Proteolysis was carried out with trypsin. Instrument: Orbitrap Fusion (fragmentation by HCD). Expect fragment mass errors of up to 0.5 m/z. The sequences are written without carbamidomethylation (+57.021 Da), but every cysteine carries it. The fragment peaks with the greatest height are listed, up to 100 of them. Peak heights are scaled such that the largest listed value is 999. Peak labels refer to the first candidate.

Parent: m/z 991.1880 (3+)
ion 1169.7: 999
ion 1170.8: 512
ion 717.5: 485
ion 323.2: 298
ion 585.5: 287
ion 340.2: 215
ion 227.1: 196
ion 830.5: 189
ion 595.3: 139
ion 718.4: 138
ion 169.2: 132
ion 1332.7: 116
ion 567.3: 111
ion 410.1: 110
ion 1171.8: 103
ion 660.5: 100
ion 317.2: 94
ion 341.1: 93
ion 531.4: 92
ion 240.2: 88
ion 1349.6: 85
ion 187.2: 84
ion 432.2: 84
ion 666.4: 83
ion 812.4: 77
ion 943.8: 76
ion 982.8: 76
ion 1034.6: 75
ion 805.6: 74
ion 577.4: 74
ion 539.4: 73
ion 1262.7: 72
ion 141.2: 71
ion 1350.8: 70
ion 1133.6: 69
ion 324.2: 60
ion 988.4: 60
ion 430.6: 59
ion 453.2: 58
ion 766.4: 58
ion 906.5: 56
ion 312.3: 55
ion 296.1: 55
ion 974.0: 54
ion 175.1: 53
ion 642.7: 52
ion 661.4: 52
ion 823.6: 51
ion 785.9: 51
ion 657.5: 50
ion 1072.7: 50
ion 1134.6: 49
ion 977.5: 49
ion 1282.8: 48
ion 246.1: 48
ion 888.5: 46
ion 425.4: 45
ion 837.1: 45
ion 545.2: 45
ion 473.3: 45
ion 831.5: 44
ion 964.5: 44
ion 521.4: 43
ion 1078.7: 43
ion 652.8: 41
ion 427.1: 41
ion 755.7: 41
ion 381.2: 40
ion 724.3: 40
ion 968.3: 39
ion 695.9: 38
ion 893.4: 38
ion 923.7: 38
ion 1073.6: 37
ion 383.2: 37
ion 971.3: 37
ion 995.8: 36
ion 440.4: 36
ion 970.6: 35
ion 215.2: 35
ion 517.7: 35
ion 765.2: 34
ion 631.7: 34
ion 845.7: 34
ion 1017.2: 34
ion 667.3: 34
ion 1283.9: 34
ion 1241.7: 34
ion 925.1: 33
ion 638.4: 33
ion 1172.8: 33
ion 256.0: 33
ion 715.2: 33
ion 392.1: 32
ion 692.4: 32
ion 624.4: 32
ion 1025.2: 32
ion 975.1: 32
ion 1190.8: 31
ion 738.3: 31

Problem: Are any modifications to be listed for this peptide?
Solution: No, none.

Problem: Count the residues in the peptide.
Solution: 29 residues long.

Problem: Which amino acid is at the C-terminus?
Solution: Arginine, R.

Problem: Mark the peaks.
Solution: 175.1 y1, 246.1 y2, 317.2 y3, 531.4 y5, 660.5 y6, 717.5 y7, 830.5 y8, 1072.7 y10, 1169.7 y11, 585.5 y11 2+, 1282.8 y12, 215.2 b2, 432.2 b4, 595.3 b5, 692.4 b6, 906.5 b8, 1034.6 b10, 1133.6 b11, 1349.6 b13, 888.5 b8-H2O, 187.2 a2, 567.3 a5 or b11 2+, 661.4 y6 iso1, 718.4 y7 iso1, 831.5 y8 iso1, 1073.6 y10 iso1, 1134.6 b11 iso1, 1170.8 y11 iso1, 1283.9 y12 iso1

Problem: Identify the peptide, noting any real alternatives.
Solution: TLGCYPLTGAVESPAATLPEIIGETLAAR [very strong, 99%]